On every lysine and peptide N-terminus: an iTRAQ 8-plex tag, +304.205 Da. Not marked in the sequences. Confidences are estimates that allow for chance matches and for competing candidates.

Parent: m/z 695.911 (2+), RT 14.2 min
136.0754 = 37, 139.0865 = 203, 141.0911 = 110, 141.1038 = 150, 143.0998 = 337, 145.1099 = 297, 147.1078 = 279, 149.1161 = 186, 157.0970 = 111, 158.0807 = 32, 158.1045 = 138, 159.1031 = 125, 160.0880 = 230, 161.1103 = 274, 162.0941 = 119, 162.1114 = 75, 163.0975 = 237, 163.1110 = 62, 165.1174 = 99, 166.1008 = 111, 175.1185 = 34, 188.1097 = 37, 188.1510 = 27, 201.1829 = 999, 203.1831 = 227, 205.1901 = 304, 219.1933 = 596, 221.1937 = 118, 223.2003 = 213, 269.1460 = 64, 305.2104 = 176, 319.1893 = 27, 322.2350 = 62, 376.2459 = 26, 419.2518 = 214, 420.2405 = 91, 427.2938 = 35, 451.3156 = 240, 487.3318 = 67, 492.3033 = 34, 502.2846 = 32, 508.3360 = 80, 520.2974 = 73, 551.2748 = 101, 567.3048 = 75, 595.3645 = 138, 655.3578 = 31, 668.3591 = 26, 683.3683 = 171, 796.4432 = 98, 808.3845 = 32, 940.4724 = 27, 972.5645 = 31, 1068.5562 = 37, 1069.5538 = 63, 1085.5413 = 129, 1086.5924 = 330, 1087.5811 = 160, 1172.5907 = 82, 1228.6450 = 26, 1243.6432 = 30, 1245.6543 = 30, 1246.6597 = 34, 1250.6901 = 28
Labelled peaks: 451.32 = y1, 508.34 = y2, 595.36 = y3, 972.56 = y6, 419.25 = b1, 520.30 = b2, 683.37 = b3, 796.44 = b4, 502.28 = b2-H2O, 492.30 = a2, 655.36 = a3, 136.08 = immonium Y, 305.21 = tag ion
Putative peptide: NTYISGK (prob. 0.90)
Modifications: only the fixed ones | Formula: C48[13C]14H103N15[15N]2O18 | Calculated monoisotopic mass: 1389.8077 Da | Explained intensity: 16% | Bond coverage: 6 of 6 | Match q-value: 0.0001 | Measured neutral mass: 1389.807 Da | Order not shown by the fragments: none

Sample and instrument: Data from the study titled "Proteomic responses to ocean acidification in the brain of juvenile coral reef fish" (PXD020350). The sample comes from Acanthochromis polyacanthus. Whole brain proteins from AllPrep flow-through, acetone precipitated, urea lysis, trypsin digestion, Sep-Pak desalting, iTRAQ 8-plex labelling of pooled samples, SCX fractionation into 15 fractions, nanoLC-MS/MS on Q Exactive HF, positive mode, top-10 HCD, three technical replicates. Experimental condition: material: whole brain; time: juvenile, 5 weeks old; extract: protein, tryptic peptides, SCX fractionated; mixed channels: control and elevated CO2 (short-term, long-term, inter-generational) for sensitive and tolerant parental phenotypes. The digestion used trypsin. Instrument for these spectra: Q Exactive HF.